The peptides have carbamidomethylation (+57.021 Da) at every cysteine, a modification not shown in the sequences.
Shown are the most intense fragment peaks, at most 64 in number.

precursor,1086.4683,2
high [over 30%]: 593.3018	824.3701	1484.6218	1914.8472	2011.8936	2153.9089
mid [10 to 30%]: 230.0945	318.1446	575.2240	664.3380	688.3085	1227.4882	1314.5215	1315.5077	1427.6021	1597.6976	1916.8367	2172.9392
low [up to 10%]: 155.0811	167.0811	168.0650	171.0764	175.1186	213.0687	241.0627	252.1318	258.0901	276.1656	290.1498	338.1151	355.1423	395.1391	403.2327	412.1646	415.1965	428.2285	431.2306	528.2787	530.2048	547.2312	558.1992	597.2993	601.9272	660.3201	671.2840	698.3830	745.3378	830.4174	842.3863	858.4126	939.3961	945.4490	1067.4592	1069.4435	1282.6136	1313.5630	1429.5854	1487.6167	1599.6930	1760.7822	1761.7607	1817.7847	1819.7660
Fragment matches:
155.0811: PG internal
175.1186: y1
230.0945: a2
252.1318: PPG internal
258.0901: b2
276.1656: y2
318.1446: PGY internal
355.1423: b3
412.1646: b4
415.1965: PPGY internal
431.2306: PGYI internal
528.2787: PPGYI internal
547.2312: a5
575.2240: b5
593.3018: y5
660.3201: a6
664.3380: y6
688.3085: b6
745.3378: b7
824.3701: y7
830.4174: a8
858.4126: b8
939.3961: y8
945.4490: b9
1067.4592: y9
1227.4882: y10
1314.5215: y11
1427.6021: y12
1484.6218: y13
1597.6976: y14
1760.7822: y15
1817.7847: y16
1914.8472: y17
2011.8936: y18
ID: CPPGYIGLSCQDCAPGYTR
Certainty: very high
Explained intensity: 76%
Precursor neutral mass: 2170.922 Da

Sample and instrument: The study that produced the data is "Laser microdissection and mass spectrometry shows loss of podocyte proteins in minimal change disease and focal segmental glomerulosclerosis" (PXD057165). Species: Homo sapiens. The sample: material: kidney glomeruli (laser-microdissected, FFPE biopsy); clinical group: control (time zero kidney transplant). The digesting enzyme was trypsin. MS instrument: Q Exactive.